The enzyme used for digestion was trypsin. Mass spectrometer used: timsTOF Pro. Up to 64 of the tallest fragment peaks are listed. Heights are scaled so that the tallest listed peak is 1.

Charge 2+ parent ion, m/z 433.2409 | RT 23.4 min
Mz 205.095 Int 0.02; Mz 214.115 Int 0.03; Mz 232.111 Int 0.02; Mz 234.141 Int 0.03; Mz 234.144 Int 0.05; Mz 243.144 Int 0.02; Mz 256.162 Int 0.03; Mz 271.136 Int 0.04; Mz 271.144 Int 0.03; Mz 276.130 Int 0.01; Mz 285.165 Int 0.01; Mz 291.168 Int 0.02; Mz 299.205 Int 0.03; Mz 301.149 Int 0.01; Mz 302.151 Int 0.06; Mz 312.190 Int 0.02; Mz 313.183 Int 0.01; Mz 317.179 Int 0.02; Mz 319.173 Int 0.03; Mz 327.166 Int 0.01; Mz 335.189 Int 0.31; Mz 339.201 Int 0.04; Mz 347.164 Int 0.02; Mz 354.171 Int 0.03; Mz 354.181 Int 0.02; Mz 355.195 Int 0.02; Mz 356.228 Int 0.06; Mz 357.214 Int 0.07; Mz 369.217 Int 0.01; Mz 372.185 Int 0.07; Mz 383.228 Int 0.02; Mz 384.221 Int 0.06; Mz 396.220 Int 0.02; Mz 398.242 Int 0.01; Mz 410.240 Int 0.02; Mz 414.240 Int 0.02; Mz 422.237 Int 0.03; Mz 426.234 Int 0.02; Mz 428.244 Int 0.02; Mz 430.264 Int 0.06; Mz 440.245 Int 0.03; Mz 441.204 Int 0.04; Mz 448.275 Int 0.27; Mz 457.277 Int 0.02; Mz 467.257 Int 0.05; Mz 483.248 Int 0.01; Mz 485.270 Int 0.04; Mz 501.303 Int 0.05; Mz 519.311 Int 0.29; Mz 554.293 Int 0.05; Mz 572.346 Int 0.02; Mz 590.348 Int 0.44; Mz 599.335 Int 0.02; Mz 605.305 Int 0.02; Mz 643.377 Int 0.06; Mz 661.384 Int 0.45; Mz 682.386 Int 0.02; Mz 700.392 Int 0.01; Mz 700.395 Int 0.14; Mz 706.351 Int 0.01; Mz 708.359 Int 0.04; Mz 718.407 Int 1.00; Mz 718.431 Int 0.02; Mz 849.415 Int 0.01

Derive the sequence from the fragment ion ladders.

Precursor m/z 433.2409 at 2+ works out to 864.467 Da neutral mass.

y series, read from the C-terminus, starting from water plus a proton (19.018):
y2 234.144: +215.126 = a gap that may be K + S (this step gives no order)
y3 335.189: +101.045 = T
y4 448.275: +113.086 = L/I
y5 519.311: +71.036 = A
y6 590.348: +71.037 = A
y7 661.384: +71.036 = A
y8 718.407: +57.023 = G
MH+ - last y ion: 147.07 = F

b series, read from the N-terminus, beginning at a proton (1.007):
b2 205.095: +204.088 = a gap that may be F + G (this step gives no order)
b3 276.130: +71.035 = A

These steps get as far as FGAAALT[215.126 Da], leaving the gaps open. Each L may be isoleucine.

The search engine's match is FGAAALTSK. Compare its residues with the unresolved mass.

SK accounts for the 215.126 gap (calc. 215.127).
The whole peptide comes to 864.471 Da, against 864.467 measured.

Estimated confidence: 0.99
Fragment matches:
234.144  y2
335.189  y3
448.275  y4
519.311  y5
590.348  y6
661.384  y7
718.407  y8
205.095  b2
276.130  b3
317.179  y3-18
430.264  y4-18
501.303  y5-18
643.377  y7-18
700.395  y8-18
214.115  internal AAA
256.162  internal AAL
357.214  internal AALT